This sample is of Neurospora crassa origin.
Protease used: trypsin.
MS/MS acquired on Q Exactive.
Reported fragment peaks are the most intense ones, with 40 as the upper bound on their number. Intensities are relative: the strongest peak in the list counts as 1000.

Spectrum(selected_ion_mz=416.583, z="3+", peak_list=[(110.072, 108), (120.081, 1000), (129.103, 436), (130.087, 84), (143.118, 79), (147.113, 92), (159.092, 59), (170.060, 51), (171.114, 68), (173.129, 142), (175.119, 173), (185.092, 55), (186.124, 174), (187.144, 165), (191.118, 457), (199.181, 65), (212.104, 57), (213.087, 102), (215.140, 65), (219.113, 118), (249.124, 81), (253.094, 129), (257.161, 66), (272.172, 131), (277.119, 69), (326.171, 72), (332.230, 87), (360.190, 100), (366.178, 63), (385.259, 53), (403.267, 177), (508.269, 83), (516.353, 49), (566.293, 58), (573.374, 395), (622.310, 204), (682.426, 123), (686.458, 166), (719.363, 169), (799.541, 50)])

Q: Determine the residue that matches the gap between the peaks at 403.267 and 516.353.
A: The peaks are 113.086 apart, matching leucine or isoleucine (L/I) with residue mass 113.084.

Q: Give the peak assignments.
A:
147.113 y1 +K
332.230 y3 +GK
403.267 y4 +A
516.353 y5 +L
573.374 y6 +G
686.458 y7 +I
799.541 y8 +L
219.113 b2 +AF
129.103 y1-H2O
130.087 y1-NH3
385.259 y4-H2O
191.118 a2
143.118 int IG-CO
171.114 int IG
186.124 int GK
187.144 int TL-CO
215.140 int TL
249.124 int FE-CO
257.161 int AGK
277.119 int FE
120.081 imm F

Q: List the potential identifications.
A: AFETLIGLAGKK (confidence 99%)

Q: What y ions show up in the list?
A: y1, y3, y4, y5, y6, y7 and y8.

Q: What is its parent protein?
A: CCAAT-box-binding transcription factor (NCU09894, Q7S205), residues 362 to 373.